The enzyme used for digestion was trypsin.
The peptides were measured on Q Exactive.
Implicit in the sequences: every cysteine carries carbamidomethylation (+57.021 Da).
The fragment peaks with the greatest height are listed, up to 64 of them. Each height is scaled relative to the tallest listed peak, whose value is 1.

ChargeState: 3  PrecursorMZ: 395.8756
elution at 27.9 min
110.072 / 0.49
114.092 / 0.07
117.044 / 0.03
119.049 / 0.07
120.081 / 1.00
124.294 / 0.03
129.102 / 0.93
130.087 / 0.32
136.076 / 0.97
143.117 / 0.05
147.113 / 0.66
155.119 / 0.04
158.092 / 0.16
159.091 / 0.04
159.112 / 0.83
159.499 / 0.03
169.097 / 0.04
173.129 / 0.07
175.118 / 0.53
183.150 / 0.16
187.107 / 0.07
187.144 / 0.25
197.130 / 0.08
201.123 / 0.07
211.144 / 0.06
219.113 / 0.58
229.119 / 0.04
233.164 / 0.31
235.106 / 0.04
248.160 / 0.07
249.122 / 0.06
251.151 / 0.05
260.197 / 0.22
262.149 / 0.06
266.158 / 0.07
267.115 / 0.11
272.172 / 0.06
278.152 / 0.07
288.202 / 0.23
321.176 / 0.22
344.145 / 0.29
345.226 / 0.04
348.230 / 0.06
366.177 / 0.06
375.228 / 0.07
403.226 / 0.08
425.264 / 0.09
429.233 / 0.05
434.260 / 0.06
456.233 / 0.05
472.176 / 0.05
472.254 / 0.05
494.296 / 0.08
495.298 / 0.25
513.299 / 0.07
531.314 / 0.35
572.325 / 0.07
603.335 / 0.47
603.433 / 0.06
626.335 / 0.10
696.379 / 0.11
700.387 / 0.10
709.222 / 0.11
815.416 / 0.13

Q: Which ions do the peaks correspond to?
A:
| m/z | ion |
|---|---|
| 110.072 | imm. H |
| 120.081 | imm. F |
| 158.092 | a_2 |
| 175.118 | y_1 |
| 235.106 | b_5-17^2 |
| 278.152 | y_4-17^2 |
| 288.202 | y_2 |
| 425.264 | y_3 |
| 472.254 | y_7^2 |
| 572.325 | y_4 |
| 700.387 | y_5 |
| 815.416 | y_6 |

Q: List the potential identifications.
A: NAGKDQFHIR
Confidence: almost certain, 99%
Competing matches: none

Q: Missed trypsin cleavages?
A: 1 found, after K4.